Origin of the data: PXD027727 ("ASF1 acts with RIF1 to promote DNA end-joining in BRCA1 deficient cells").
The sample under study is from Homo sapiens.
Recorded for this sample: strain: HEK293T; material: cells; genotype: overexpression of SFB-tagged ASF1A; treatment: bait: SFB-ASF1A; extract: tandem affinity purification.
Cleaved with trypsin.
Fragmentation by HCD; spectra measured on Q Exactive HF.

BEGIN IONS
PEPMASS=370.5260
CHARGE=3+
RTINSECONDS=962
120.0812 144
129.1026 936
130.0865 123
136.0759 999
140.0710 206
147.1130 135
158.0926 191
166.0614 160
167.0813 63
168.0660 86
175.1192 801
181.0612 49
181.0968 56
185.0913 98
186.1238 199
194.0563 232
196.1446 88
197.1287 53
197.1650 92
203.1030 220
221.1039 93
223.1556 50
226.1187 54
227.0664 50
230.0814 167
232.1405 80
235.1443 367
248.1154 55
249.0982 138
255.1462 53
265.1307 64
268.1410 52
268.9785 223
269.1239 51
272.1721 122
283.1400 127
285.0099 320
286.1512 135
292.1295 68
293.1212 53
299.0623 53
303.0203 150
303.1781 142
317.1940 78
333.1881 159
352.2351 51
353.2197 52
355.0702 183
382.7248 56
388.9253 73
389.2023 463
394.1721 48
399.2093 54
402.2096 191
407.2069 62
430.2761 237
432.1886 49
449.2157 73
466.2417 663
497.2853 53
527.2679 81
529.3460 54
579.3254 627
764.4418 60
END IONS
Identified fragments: 136.08 (Y immonium), 158.09 (y1-NH3), 175.12 (y1), 203.10 (a2), 286.15 (y2-NH3), 303.18 (y2), 382.72 (y6++), 449.22 (y3-NH3), 466.24 (y3), 579.33 (y4), 764.44 (y6)
Peptide: TEDGKIYQR - confident, 99%
Chemical formula: C47H76N14O17 | Calculated monoisotopic mass: 1108.5513 Da | Backbone bonds with an ion: 5 of 8 | From protein: Succinate dehydrogenase [ubiquinone] flavoprotein subunit, mitochondrial (SDHA, P31040) | Species: Homo sapiens | Residues the ladder does not order: T1-D3, G4-K5